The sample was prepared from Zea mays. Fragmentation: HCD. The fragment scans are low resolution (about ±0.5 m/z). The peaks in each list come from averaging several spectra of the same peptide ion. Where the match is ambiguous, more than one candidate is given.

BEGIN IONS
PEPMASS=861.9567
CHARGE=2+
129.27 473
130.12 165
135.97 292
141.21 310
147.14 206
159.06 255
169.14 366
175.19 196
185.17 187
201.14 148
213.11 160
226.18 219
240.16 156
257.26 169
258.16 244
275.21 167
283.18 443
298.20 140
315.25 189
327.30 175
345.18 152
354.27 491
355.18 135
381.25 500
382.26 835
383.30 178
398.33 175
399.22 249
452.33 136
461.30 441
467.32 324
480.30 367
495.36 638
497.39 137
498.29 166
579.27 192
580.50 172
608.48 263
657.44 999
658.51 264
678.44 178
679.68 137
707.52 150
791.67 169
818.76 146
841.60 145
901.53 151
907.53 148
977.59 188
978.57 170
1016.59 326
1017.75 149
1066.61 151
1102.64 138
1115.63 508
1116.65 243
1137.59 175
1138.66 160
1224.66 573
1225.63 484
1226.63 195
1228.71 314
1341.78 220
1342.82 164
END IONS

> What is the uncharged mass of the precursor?
Neutral mass = 2 × (m/z − 1.00728) = 1721.899 Da.

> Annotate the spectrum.
mz,ion
147.14,y1
275.21,y2
461.30,y3
657.44,y5
901.53,y7
1016.59,y8
1115.63,y9
1228.71,y10
1341.78,y11
169.14,b2
226.18,b3
283.18,b4
382.26,b5
495.36,b6
608.48,b7
707.52,b8
1066.61,b11
257.26,y2-H2O
258.16,y2-NH3
141.21,a2
354.27,a5
467.32,a6
159.06,immonium W
383.30,b5 M+1
658.51,y5 M+1
1017.75,y8 M+1
1116.65,y9 M+1
1342.82,y11 M+1

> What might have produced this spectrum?
PAGGVLIVDEDPVWQK
Estimated confidence: 0.99
Other contenders: nothing close

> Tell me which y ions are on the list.
y1, y2, y3, y5, y7, y8, y9, y10 and y11.

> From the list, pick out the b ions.
b2, b3, b4, b5, b6, b7, b8 and b11.

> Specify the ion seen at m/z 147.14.
m/z: 147.14 | Ion: y1 | Description: the last residue (K), charge 1+